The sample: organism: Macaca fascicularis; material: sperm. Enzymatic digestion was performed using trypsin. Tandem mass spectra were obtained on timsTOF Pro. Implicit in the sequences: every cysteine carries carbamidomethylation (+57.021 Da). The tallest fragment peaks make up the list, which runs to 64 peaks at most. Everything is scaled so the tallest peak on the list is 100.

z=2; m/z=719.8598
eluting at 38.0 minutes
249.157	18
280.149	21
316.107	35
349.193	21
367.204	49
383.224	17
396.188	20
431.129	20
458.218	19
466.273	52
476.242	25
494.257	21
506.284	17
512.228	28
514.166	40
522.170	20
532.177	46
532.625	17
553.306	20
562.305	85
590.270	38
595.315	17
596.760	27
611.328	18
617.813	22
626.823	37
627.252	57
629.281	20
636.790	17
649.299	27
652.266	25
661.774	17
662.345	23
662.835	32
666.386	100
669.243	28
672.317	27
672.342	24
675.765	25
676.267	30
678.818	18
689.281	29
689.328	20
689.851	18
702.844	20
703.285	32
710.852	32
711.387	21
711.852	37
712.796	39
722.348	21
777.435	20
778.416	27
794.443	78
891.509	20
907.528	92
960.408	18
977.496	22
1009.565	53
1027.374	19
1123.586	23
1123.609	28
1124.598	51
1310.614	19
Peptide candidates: {"DAEDTLQSLVHT[Dehydrated]K": "fairly high, 85%", "something else": "very low, 15%"}
Modifications: dehydration on T12
Chemical formula: C61H99N17O23
Intensity explained: 44%
Backbone bonds with an ion: 9 of 12
Residues whose order the peaks leave open: S8-L9, H11-K13
Annotated peaks:
316.107	b3
349.193	y3-H2O
367.204	y3
431.129	b4
458.218	int(DTLQ)
466.273	y4
514.166	b5-H2O
532.177	b5
553.306	y10-H2O++
562.305	y10++
617.813	y11-H2O++
626.823	y11++
627.252	b6-H2O
662.345	y12++
666.386	y6
710.852	p-H2O++
794.443	y7
907.528	y8
1123.609	y10